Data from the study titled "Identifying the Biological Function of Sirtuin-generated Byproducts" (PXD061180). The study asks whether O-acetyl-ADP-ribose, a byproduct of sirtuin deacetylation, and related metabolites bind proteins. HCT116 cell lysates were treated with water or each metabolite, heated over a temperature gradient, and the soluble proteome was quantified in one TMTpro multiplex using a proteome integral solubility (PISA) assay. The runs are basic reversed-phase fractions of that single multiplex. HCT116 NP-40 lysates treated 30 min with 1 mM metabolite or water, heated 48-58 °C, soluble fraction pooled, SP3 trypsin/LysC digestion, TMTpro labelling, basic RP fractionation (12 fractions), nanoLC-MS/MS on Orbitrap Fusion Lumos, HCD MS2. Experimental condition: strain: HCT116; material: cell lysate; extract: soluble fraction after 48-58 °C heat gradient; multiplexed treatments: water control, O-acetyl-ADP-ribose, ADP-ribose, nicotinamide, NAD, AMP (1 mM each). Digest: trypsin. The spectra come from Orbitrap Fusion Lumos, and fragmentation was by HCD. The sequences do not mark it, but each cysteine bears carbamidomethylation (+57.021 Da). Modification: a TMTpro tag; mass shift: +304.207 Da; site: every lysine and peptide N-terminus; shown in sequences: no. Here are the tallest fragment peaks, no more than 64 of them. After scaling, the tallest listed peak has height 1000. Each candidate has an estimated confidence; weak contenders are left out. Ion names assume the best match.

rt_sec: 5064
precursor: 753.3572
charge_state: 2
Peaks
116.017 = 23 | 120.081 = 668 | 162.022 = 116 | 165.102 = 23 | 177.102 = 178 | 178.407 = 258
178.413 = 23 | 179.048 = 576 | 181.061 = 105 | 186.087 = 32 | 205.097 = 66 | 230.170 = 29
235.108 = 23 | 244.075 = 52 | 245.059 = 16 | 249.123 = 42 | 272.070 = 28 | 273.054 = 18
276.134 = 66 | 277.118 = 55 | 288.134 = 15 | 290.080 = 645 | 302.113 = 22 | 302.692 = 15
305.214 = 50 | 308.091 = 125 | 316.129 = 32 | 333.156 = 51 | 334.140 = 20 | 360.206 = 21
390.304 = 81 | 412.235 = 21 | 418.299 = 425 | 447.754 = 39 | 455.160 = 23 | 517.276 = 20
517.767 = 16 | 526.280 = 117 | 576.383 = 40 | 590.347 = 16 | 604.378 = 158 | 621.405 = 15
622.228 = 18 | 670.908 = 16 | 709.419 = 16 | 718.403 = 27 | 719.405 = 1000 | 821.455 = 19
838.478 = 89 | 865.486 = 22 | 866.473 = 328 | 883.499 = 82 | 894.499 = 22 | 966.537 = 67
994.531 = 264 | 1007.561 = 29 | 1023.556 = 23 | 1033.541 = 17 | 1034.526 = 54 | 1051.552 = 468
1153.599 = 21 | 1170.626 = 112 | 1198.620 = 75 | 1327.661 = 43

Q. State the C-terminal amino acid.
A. Cysteine, symbol C.

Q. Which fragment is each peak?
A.
ion	m/z
b(3)	719.405
imm F	120.081
y(2)-18	290.080
y(1)	179.048
b(6)	1051.552
b(1)	418.299
b(4)	866.473
b(5)	994.531
int. GF-28	177.102
b(2)	604.378
y(2)	308.091
a(7)	1170.626
a(4)	838.478
a(1)	390.304
b(7)	1198.620
a(5)	966.537
int. FQ	276.134
int. GF	205.097
int. FE	277.118
b(6)-17	1034.526
int. FQG	333.156
whole tag	305.214
b(8)	1327.661
int. FE-28	249.123
a(2)	576.383
int. GFE-18	316.129
int. QG	186.087
a(6)	1023.556
y(3)	455.160
int. WD	302.113
int. GFE	334.140
y(5)-18	622.228
b(6)-18	1033.541

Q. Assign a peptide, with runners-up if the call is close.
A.
* LWDFQGFEC (confidence 99%)